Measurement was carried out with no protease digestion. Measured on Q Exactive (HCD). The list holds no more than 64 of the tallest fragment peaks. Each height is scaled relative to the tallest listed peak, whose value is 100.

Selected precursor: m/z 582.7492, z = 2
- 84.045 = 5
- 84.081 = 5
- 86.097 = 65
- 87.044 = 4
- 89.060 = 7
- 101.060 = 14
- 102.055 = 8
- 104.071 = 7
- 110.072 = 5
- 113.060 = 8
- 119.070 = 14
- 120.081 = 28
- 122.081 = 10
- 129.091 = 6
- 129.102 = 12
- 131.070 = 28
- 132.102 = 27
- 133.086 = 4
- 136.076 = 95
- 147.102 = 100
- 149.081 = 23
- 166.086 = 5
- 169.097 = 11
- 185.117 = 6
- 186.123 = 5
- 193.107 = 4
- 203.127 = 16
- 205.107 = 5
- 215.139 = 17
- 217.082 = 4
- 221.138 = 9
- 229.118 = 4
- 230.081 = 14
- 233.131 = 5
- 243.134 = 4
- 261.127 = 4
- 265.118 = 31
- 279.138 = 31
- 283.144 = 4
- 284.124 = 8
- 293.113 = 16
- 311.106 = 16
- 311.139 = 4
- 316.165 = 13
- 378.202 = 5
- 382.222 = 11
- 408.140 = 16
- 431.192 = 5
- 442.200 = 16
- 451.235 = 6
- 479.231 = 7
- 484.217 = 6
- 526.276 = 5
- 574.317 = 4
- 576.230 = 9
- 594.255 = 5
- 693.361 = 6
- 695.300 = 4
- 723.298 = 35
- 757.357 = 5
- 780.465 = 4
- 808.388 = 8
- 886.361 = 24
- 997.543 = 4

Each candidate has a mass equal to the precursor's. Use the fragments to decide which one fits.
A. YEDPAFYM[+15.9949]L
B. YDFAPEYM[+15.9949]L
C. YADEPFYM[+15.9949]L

Answer: A, YEDPAFYM[+15.9949]L. Matching b and y ions: 9 for A, 6 for B and 6 for C.

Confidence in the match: confident
Matched peaks: 132.102 (y1+), 279.138 (y2+), 442.200 (y3+), 757.357 (y6+), 293.113 (b2+), 408.140 (b3+), 576.230 (b5+), 723.298 (b6+), 886.361 (b7+), 215.139 (y2-CH4SO+), 261.127 (y2-H2O+), 378.202 (y3-CH4SO+), 693.361 (y6-CH4SO+), 808.388 (y7-CH4SO+), 265.118 (a2+), 695.300 (a6+), 169.097 (internal PA), 283.144 (internal FY-CO), 284.124 (internal DPA), 311.106 (internal YM[+15.9949]), 311.139 (internal FY), 316.165 (internal PAF), 431.192 (internal DPAF), 479.231 (internal PAFY), 84.045 (Imm-E-H2O), 86.097 (Imm-L/I), 102.055 (Imm-E), 120.081 (Imm-F), 136.076 (Imm-Y)